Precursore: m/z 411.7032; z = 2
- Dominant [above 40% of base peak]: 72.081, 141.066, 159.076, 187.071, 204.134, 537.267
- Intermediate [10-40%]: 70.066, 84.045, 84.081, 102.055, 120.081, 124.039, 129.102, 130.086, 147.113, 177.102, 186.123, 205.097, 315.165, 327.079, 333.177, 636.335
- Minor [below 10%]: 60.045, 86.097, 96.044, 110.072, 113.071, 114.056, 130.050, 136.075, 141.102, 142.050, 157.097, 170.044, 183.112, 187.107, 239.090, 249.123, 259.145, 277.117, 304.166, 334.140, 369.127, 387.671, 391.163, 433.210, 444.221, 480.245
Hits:
1. GEVGFQ(+0.98)GK: confident
Elemental formula: C36H55N9O13
Theoretical neutral mass: 821.3919 Da
Intensity explained: 80%
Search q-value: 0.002
Source protein: Collagen alpha-2(XI) chain (COL11A2, P13942)
Observed mass: 821.392 Da
Peak annotations:
imm V	72.081
a_2	159.076
b_2	187.071
y_2	204.134
y_5	537.267
imm F	120.081
y_3-18	315.165
imm E	102.055
y_1-18	129.102
internal GF-28	177.102
y_6	636.335
y_3	333.177
internal GF	205.097
imm K-17	84.081
y_1	147.113
imm E-18	84.045
y_2-18	186.123
y_1-17	130.086
y_4	480.245
internal VGF	304.166
internal VG	157.097
internal GFQ(+0.98)	334.140
y_2-17	187.107
internal EVGF	433.210
internal FQ(+0.98)-28	249.123
internal FQ(+0.98)	277.117
internal GFQ(+0.98)G	391.163

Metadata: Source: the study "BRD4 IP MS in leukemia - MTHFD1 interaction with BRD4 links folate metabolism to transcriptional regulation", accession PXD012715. The sample derives from Homo sapiens. Sample details: material: nuclear extract of leukemia cells; treatment: IgG control pull-down; extract: BRD4 immunopurification, on-bead digest. The protease used was trypsin. The instrument was Q Exactive, and the fragmentation method was HCD.